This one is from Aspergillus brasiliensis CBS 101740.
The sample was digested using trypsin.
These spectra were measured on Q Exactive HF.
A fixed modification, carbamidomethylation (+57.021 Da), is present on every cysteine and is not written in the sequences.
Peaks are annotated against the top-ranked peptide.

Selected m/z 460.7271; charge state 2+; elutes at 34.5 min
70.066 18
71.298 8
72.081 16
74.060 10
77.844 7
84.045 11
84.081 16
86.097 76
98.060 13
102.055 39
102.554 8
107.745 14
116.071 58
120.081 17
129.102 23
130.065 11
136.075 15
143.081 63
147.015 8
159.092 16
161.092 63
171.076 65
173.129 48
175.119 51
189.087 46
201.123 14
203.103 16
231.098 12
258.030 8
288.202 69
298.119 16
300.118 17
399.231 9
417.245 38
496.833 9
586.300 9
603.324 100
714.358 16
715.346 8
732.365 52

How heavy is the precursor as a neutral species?
919.440 Da. Working: subtract the proton mass 1.00728 from the m/z, then multiply by 2.

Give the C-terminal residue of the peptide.
Arginine (R)

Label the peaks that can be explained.
- 74.060: Imm-T
- 84.045: Imm-E-18
- 86.097: Imm-L/I
- 102.055: Imm-E
- 159.092: Imm-W
- 161.092: a2
- 171.076: b2-18
- 175.119: y1
- 189.087: b2
- 203.103: int(TE-28)
- 231.098: int(TE)
- 288.202: y2
- 300.118: b3-18
- 399.231: y3-18
- 417.245: y3
- 586.300: y4-17
- 603.324: y4
- 714.358: y5-18
- 715.346: y5-17
- 732.365: y5

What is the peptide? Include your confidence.
1. STEWELR (very high, 99%)

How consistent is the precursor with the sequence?
Computed m/z 460.7272, giving -0.3 ppm error.

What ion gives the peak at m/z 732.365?
You are looking at y5 at m/z 732.365, which corresponds to the last 5 residues (EWELR), charge 1+.

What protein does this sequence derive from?
Nephrocystin 3-like N-terminal domain-containing protein (ASPBRDRAFT_211648, A0A1L9U3L0), residues 995 to 1001.